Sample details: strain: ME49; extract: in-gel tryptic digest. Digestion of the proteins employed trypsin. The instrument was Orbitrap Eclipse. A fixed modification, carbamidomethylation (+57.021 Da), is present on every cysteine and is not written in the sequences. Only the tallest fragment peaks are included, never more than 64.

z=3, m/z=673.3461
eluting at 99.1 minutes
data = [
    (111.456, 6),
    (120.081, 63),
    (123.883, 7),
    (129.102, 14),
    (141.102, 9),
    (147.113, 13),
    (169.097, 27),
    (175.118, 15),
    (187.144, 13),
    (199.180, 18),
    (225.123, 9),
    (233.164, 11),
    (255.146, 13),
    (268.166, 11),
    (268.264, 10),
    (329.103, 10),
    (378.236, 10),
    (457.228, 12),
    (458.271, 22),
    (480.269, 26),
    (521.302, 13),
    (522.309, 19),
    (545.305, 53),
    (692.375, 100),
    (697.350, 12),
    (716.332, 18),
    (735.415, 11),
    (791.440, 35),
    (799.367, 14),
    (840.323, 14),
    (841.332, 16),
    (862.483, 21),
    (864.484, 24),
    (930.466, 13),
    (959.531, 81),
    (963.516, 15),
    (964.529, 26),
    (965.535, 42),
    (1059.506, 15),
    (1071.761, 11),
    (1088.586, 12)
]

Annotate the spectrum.
y1: 175.118
y4: 458.271
y5: 545.305
y6: 692.375
y7: 791.440
y8: 862.483
y9: 959.531
y9^2+: 480.269
y10: 1088.586
b4: 457.228
b6: 716.332
b8: 930.466
b9: 1059.506
y2-NH3: 255.146
b7-H2O: 799.367
a2: 199.180
int. PA-CO: 141.102
int. PA: 169.097
int. PAV: 268.166
imm. F: 120.081

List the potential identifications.
#1 LLDDMQTLEPAVFSSVPR	99%

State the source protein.
Long-chain fatty acid CoA ligase, putative (TGME49_243800, S8FA45), residues 396 to 413.

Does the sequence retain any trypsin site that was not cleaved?
None were missed.

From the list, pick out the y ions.
y1, y4, y5, y6, y7, y8, y9 and y10.